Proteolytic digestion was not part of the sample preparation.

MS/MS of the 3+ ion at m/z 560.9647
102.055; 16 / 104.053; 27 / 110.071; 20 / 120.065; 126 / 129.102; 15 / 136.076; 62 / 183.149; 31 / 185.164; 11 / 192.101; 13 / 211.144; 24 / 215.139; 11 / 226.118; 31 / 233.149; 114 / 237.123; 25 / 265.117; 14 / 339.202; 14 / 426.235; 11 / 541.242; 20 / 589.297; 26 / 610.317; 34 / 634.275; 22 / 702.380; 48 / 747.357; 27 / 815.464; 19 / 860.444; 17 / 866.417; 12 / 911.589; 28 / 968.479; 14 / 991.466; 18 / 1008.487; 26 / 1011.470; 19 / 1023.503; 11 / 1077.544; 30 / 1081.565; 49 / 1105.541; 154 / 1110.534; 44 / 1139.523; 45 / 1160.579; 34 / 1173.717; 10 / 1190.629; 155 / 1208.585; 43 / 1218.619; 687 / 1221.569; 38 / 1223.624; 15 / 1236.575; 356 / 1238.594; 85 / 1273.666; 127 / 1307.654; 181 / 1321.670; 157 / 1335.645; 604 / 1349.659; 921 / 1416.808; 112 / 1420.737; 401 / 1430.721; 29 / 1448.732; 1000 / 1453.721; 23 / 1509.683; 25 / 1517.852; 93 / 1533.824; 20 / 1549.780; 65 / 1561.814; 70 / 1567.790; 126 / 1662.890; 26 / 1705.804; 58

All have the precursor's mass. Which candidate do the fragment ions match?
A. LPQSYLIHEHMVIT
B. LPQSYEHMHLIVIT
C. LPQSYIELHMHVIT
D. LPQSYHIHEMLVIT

Candidate A, LPQSYLIHEHMVIT. The counts of b and y ions that match are 15 for A, 11 for B, 12 for C and 12 for D.

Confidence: near certain
Marked peaks:
120.065	y1
233.149	y2
866.417	y7
1567.790	y13
211.144	b2
339.202	b3
426.235	b4
589.297	b5
702.380	b6
815.464	b7
1081.565	b9
1218.619	b10
1349.659	b11
1448.732	b12
1561.814	b13
102.055	y1-H2O
215.139	y2-H2O
1453.721	y12-NH3
1549.780	y13-H2O
1430.721	b12-H2O
183.149	a2
1190.629	a10
1321.670	a11
1420.737	a12
1533.824	a13
226.118	internal PQ
104.053	immonium M
110.071	immonium H
136.076	immonium Y